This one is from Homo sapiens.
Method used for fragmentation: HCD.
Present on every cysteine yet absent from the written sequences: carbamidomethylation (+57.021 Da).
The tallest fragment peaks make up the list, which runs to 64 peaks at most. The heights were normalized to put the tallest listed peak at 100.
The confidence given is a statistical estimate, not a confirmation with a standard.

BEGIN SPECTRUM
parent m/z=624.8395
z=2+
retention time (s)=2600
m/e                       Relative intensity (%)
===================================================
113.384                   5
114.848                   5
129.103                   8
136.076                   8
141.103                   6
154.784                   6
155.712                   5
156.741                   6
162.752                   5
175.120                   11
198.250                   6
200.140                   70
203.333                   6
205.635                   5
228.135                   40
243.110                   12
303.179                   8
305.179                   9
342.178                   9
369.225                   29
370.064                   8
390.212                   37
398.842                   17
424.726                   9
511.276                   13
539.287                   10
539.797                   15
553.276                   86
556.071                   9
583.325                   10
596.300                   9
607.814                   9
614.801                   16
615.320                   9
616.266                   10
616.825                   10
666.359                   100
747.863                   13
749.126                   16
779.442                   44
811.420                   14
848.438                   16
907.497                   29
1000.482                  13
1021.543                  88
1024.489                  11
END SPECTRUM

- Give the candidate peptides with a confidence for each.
  NLNQLLYSQR (firm, 99%)

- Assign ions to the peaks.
  136.076 immonium Y
175.120 y1
200.140 a2
228.135 b2
243.110 internal NQ
303.179 y2
342.178 b3
390.212 y3
511.276 y8++
553.276 y4
583.325 b5
666.359 y5
779.442 y6
907.497 y7
1021.543 y8

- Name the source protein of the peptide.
  Centrosomal protein of 55 kDa (CEP55, Q53EZ4), residues 278 to 287.

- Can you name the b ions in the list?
  b2, b3 and b5.